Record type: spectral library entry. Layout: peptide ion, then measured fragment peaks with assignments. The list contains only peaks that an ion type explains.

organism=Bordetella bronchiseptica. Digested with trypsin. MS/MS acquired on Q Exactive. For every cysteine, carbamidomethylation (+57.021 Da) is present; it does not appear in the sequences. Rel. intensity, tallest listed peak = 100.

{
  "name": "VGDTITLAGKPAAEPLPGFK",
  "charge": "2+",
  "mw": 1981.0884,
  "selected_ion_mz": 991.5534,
  "MZ": [1535.818,1534.827,1496.860,1395.818,1282.722,1211.685,1026.561,682.373,658.394,579.316,569.292,468.245,448.256,373.171,369.178,355.159,302.149,294.181,274.104,217.081,215.139,187.144,186.124,169.097,155.081,147.113,129.103,120.081],
  "i": [9,8,10,9,21,26,46,8,30,9,9,8,100,17,16,17,16,9,7,7,14,10,8,7,18,11,32,26],
  "label": ["b16 isotope","b16","y15","y14","y13","y12","y10","b7-H2O","y6","internal-PAAEPL","b6-H2O","b5-H2O","y4","b4","internal-PAAE","b4-H2O","internal-PGF","y2","internal-GDT","internal-DT","internal-TI","internal-TI-CO","internal-GK","internal-PA","internal-PG","y1","a2","imm(F)"]
}
Conf.: 99%

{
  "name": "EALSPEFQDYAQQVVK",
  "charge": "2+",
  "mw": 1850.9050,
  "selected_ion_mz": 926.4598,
  "MZ": [1538.746,1451.716,1354.663,1225.620,1078.552,1061.528,950.493,835.467,726.361,672.403,617.256,601.366,502.233,473.307,401.203,383.192,374.171,345.249,314.171,314.134,296.160,246.181,227.102,201.123,201.087,199.107,185.092,183.112,183.076,173.128,173.092,157.097,147.113,130.086,129.102,102.055],
  "i": [11,51,10,33,23,9,31,25,21,25,19,16,14,14,11,25,21,11,31,20,21,22,61,25,100,31,14,10,21,13,38,10,25,11,13,16],
  "label": ["y13","y12","y11","y10","y9","y9-NH3","y8","y7","y12++","y6","internal-PEFQD","y5","internal-PEFQ","y4","b4","b4-H2O","internal-PEF","y3","b3","internal-SPE","b3-H2O","y2","internal-PE","internal-LS","b2","internal-PE-CO","internal-SP","internal-LS-H2O","b2-H2O","internal-LS-CO","a2","internal-SP-CO","y1","y1-NH3","y1-H2O","a1"]
}
Conf.: 99%

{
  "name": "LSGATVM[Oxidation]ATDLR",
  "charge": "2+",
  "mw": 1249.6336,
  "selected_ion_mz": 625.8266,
  "MZ": [922.472,858.473,757.421,722.349,658.352,575.317,288.203,240.134,201.123,183.113,175.119,173.129],
  "i": [33,22,25,40,32,25,100,38,40,25,78,43],
  "label": ["y8","y8-CH4SO","y7-CH4SO","y6","y6-CH4SO","y5","y2","b3-H2O","b2","b2-H2O","y1","a2"]
}
Conf.: 99%

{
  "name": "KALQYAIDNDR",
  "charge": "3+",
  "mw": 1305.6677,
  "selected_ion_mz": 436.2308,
  "MZ": [703.335,632.300,604.346,519.217,441.282,424.257,404.190,242.151,212.140,185.129,175.119,158.093,157.134,136.076,112.087,101.072],
  "i": [9,41,15,46,14,12,31,9,8,27,61,12,40,100,8,12],
  "label": ["y6","y5","b5","y4","b4","b4-NH3","y3","internal-LQ","b4-H2O++","internal-AL","y1","y1-NH3","internal-AL-CO","imm(Y)","imm(R-NH3)","imm(Q)"]
}
Conf.: 99%